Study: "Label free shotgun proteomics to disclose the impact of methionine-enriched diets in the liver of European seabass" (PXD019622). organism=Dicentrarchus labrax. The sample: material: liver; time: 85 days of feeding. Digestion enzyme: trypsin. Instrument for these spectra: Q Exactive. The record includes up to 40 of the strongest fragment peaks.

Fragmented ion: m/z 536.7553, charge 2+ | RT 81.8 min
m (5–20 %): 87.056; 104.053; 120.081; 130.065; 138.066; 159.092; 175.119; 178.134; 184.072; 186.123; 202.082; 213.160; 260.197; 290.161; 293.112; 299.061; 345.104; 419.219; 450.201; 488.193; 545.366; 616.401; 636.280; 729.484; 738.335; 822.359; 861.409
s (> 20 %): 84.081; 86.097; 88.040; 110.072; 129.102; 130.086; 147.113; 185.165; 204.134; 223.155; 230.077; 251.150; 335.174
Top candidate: HLWWDMGK
Certainty: 99%
Modifications: none
Formula: C51H69N13O11S
Calculated monoisotopic mass: 1071.4960 Da
Mass error: +0.0 ppm
Matched intensity: 69%
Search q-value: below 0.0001
Source protein: Succinate dehydrogenase cytochrome b560 subunit, mitochondrial (SDHC, A0A172EAM1)
Position in protein: 134-141
Protein's organism: Dicentrarchus labrax
Order not shown by the fragments: H1-L2
Peak assignments: 84.08 imm. K-17 | 86.10 imm. L/I | 88.04 imm. D | 104.05 imm. M | 110.07 imm. H | 129.10 y1-18 | 130.09 y1-17 | 147.11 y1 | 159.09 imm. W | 186.12 y2-18 | 204.13 y2 | 223.16 a2 | 251.15 b2 | 335.17 y3 | 419.22 b3-18 | 450.20 y4 | 488.19 internal WWD | 636.28 y5 | 738.34 b5 | 822.36 y6
Likely interfering peptide: NDDLATAILK/2 at m/z 537.30, with 230.08 b2 | 260.20 y2 | 345.10 b3 | 545.37 y5 | 616.40 y6 | 729.48 y7